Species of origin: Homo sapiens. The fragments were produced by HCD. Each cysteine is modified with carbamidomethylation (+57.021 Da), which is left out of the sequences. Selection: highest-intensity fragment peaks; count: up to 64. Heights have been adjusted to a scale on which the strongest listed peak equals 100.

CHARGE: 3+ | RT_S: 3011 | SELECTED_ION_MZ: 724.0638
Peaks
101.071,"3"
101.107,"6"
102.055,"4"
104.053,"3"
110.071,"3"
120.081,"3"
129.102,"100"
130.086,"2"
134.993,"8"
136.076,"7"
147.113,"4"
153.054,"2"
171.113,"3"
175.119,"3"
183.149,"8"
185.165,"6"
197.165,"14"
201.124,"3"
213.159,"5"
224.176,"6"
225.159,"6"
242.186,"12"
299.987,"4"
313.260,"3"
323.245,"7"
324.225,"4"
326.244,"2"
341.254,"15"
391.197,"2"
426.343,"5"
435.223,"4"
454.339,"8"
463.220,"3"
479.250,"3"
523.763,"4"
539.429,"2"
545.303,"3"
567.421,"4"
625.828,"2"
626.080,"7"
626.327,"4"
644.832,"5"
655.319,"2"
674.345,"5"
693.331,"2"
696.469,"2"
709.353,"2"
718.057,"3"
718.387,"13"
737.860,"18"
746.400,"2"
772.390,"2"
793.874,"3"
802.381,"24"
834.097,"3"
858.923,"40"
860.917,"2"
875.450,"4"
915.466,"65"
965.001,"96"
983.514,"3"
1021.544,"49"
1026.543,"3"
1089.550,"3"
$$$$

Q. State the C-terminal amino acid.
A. Alanine, symbol A.

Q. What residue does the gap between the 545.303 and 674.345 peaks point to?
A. The gap comes to 129.042. The residue that fits is glutamate (E), residue mass 129.043.

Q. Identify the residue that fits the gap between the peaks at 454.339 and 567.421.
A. A gap of 113.082 fits leucine or isoleucine (L/I), residue mass 113.084.

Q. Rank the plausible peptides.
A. KLVILEGELERSEERAEVA
Confidence: 99%

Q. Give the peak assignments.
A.
ion	m/z
a1	101.107
imm(E)	102.055
y2-H2O	171.113
int(LV-CO)	185.165
int(LV)	213.159
b2-H2O	224.176
b2-NH3	225.159
b2	242.186
a3	313.260
b3-H2O	323.245
b3-NH3	324.225
int(LVI)	326.244
b3	341.254
a4	426.343
b4	454.339
y9(2+)	523.763
a5	539.429
y5	545.303
b5	567.421
y11(2+)	644.832
y6	674.345
b6	696.469
y12(2+)	709.353
p-H2O(3+)	718.057
p-NH3(3+)	718.387
y13(2+)	737.860
y14-NH3(2+)	793.874
y14(2+)	802.381
y15(2+)	858.923
y16(2+)	915.466
y17(2+)	965.001
y18(2+)	1021.544

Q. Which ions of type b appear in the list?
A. b2, b3, b4, b5 and b6.

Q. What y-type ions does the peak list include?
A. y5, y6, y9, y11, y12, y13, y14, y15, y16, y17 and y18.